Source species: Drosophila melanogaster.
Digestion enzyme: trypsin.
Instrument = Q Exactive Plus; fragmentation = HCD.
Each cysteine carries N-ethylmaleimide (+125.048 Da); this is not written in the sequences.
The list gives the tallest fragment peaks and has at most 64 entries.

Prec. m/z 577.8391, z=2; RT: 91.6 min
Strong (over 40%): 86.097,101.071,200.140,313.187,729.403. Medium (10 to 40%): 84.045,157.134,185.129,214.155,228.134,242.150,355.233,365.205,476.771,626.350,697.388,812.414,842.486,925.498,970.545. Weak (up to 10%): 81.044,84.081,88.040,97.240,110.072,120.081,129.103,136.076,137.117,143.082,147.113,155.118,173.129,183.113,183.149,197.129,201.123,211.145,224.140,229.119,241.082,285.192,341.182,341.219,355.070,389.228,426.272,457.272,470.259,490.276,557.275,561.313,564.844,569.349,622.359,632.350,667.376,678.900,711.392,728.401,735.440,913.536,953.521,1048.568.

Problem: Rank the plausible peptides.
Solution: ALQLPAATSFK[Label:13C(6)15N(2)]
Estimated confidence: very high

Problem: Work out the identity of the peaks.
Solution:
mz,ion
729.40,y7
86.10,immonium L/I
313.19,b3
101.07,immonium Q
157.13,a2
185.13,b2
842.49,y8
242.15,int. LQ
365.21,y7^2
214.16,int. LQ-CO
970.55,y9
84.05,immonium Q-NH3
355.23,int. LQL
476.77,y9-H2O^2
953.52,y9-NH3
426.27,b4
120.08,immonium F
561.31,y5
490.28,y4
183.15,int. LP-CO
137.12,y1-H2O
211.15,int. LP
711.39,y7-H2O
389.23,y3
632.35,y6
341.18,int. PAAT
143.08,int. AA
285.19,a3

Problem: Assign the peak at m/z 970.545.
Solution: The ion y9 accounts for m/z 970.545: the last 9 residues (QLPAATSFK), charge 1+.

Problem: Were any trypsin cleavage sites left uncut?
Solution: No site was missed.